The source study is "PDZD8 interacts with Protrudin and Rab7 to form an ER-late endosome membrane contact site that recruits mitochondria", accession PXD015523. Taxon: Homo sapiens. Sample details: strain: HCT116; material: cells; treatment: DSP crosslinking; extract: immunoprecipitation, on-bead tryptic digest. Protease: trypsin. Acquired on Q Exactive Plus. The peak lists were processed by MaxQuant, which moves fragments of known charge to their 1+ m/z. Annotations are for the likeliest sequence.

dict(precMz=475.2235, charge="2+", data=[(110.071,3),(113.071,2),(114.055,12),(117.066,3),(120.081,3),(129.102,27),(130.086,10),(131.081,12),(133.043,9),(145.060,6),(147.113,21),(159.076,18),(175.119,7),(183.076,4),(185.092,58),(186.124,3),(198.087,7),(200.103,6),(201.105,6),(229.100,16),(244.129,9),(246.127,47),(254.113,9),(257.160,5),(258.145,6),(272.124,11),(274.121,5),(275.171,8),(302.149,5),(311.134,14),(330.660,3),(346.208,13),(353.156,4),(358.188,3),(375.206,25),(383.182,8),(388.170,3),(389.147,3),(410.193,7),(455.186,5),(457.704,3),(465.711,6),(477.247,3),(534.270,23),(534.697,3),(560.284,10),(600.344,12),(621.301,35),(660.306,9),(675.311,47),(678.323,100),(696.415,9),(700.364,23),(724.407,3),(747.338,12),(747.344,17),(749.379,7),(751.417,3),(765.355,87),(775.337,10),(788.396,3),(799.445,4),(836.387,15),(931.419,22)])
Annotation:
| m/z | ion |
|---|---|
| 147.113 | y1 +K |
| 275.171 | y2 +Q |
| 346.208 | y3 +A |
| 477.247 | y4 +M |
| 534.270 | y5 +G |
| 621.301 | y6 +S |
| 678.323 | y7 +G |
| 765.355 | y8 +S |
| 383.182 | y8²⁺ |
| 836.387 | y9 +A |
| 114.055 | b1 +[+42.0106]-A |
| 185.092 | b2 +A |
| 272.124 | b3 +S |
| 129.102 | y1-H2O |
| 130.086 | y1-NH3 |
| 257.160 | y2-H2O |
| 258.145 | y2-NH3 |
| 302.149 | y6-H2O²⁺ |
| 660.306 | y7-H2O |
| 330.660 | y7-H2O²⁺ |
| 747.344 | y8-H2O |
| 254.113 | b3-H2O |
| 311.134 | b4-H2O |
| 455.186 | b6-H2O |
| 244.129 | a3 |
| 117.066 | int(SG-CO) |
| 131.081 | int(AS-CO) |
| 145.060 | int(SG) |
| 159.076 | int(AS) |
| 200.103 | int(AQ) |
Proposed peptides:
1. [+42.0106]-AASGSGMAQK, probability 99%
Modified residues: acetylation on the N-terminus; Monoisotopic mass: 948.4335 Da; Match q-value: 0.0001; Precursor neutral mass: 948.432 Da; Residues the ladder does not order: none